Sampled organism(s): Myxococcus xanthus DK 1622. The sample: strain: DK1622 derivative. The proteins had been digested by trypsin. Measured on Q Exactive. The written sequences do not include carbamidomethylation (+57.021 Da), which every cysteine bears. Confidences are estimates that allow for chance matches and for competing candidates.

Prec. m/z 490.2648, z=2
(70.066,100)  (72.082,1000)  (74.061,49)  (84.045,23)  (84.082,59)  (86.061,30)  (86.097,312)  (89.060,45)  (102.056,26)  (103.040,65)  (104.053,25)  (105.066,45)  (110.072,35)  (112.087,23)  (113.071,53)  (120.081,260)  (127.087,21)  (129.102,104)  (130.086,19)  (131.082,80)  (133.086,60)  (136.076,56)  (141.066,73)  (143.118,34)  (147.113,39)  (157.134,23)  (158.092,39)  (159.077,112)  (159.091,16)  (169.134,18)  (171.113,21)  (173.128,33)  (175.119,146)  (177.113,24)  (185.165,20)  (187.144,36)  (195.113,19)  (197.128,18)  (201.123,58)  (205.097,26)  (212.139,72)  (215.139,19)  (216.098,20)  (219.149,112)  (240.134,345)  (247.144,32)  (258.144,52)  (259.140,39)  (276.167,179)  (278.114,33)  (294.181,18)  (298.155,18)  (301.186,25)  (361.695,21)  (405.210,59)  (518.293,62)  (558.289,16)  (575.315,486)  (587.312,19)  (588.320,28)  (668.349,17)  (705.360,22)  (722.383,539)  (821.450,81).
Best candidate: GTVFGLETR
Reliability: firm
Modifications: none | Chemical formula: C43H70N12O14 | Theoretical neutral mass: 978.5134 Da | Mass error: +1.6 ppm | Bonds covered: 7 of 8 | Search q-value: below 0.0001 | Species: Myxococcus xanthus | Order not fixed by the main ion series: G1-T2
Fragment assignments:
175.12,y1 +R
276.17,y2 +T
518.29,y4 +LE
722.38,y6 +FG
361.70,y6^2+
821.45,y7 +V
159.08,b2 +GT
258.14,b3 +V
405.21,b4 +F
575.32,b6 +GL
158.09,y1-17
259.14,y2-17
558.29,y5-17
705.36,y6-17
141.07,b2-18
240.13,b3-18
131.08,a2
143.12,int. GL-28
171.11,int. GL
173.13,int. TV-28
201.12,int. TV
205.10,int. FG
219.15,int. VF-28
247.14,int. VF
72.08,V immonium
74.06,T immonium
84.05,E-18 immonium
86.10,L/I immonium
102.06,E immonium
112.09,R-17 immonium
120.08,F immonium